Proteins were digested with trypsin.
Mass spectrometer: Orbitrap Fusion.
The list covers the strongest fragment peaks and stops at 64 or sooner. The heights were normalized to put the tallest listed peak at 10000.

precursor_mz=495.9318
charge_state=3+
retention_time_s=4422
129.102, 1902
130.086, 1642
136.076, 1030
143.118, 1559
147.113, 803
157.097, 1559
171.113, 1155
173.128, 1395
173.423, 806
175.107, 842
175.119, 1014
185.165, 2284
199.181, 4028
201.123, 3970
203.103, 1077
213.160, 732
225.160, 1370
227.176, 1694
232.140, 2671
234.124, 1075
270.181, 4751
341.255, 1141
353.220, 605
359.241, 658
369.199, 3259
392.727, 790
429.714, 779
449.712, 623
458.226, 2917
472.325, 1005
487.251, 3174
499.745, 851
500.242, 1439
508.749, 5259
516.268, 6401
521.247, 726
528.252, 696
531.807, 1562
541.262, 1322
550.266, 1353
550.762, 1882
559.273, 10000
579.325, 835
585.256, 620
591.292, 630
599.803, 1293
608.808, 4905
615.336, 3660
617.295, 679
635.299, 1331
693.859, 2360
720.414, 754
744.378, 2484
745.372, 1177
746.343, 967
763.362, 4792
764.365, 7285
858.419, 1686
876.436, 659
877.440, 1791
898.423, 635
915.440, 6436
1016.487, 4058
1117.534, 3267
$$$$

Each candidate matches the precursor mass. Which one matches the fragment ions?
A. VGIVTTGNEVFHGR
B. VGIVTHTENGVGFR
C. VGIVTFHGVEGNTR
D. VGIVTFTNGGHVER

The answer is A. In terms of matched b and y ions, the counts are 18 for A, 9 for B, 9 for C and 9 for D.

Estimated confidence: 99%
Assignments: 175.119: y1 +R | 232.140: y2 +G | 369.199: y3 +H | 516.268: y4 +F | 615.336: y5 +V | 744.378: y6 +E | 858.419: y7 +N | 429.714: y7^2+ | 915.440: y8 +G | 458.226: y8^2+ | 1016.487: y9 +T | 508.749: y9^2+ | 1117.534: y10 +T | 559.273: y10^2+ | 608.808: y11^2+ +V | 693.859: y13^2+ +GI | 157.097: b2 +VG | 270.181: b3 +I | 898.423: y8-17 | 449.712: y8-17^2+ | 499.745: y9-18^2+ | 550.266: y10-18^2+ | 550.762: y10-17^2+ | 599.803: y11-18^2+ | 129.102: a2 | 143.118: int(GI-28) | 171.113: int(GI) | 173.128: int(VT-28) | 175.107: int(TT-28) | 185.165: int(IV-28) | 201.123: int(VT) | 203.103: int(TT) | 213.160: int(IV)